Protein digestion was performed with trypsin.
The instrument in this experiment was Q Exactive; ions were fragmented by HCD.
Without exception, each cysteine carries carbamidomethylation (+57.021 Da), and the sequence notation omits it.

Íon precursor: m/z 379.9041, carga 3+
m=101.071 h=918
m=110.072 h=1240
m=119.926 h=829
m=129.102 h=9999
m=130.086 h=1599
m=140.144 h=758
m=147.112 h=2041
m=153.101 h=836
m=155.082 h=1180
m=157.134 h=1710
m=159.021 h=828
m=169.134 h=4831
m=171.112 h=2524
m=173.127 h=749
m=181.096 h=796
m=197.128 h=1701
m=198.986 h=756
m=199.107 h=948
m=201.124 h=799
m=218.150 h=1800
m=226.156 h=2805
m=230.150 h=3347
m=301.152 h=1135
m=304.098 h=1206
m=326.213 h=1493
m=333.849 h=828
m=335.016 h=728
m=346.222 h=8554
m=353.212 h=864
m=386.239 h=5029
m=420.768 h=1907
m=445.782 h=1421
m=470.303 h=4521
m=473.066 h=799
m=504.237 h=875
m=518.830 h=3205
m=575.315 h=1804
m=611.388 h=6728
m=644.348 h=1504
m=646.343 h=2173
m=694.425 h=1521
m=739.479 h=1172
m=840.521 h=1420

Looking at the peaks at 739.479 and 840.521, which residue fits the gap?
Taking the difference yields 101.042, in agreement with threonine (T), residue mass 101.048.

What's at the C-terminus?
K, that is, lysine.

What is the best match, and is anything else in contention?
TPVTKPKPAAK
Probability: 0.99

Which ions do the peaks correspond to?
129.102 is y1-H2O+; 346.222 is y10+++; 611.388 is y6+; 386.239 is y4+; 470.303 is y9++; 518.830 is y10++; 171.112 is a2+; 147.112 is y1+; 420.768 is y8++; 218.150 is y2+; 130.086 is y1-NH3+; 840.521 is y8+; 739.479 is y7+; 199.107 is b2+; 201.124 is y2-NH3+; 181.096 is b2-H2O+